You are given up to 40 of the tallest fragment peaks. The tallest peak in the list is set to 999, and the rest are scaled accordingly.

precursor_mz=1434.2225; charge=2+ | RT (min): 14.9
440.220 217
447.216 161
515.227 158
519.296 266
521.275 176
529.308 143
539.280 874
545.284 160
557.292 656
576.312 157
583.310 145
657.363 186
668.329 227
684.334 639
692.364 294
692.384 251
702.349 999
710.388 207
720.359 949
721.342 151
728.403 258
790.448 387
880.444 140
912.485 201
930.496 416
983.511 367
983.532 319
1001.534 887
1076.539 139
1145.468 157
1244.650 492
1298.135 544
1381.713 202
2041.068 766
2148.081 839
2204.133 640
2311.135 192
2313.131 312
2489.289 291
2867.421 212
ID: TTAPSVYPLAP[+15.9949]VC[+57.0215]GDTTGSSVTLGC[+57.0215]LVK
Estimated confidence: outside chance, 30%
Measured neutral mass: 2866.430 Da
Matched peaks:
| m/z | ion |
|---|---|
| 440.220 | b5-H2O+ |
| 519.296 | y4+ |
| 539.280 | b6-H2O+ |
| 557.292 | b6+ |
| 576.312 | y5+ |
| 657.363 | internal PSVYPL |
| 692.364 | a7+ |
| 702.349 | b7-H2O+ |
| 720.359 | b7+ |
| 790.448 | y7+ |
| 912.485 | b9-H2O+ |
| 930.496 | b9+ |
| 983.511 | b10-H2O+ |
| 1001.534 | b10+ |
| 2148.081 | y21+ |
| 2311.135 | y22+ |
| 2867.421 | precursor+ |

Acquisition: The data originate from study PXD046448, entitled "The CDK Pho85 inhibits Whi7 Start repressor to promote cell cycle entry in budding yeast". Taxonomy: Saccharomyces cerevisiae. The proteins were cleaved with trypsin.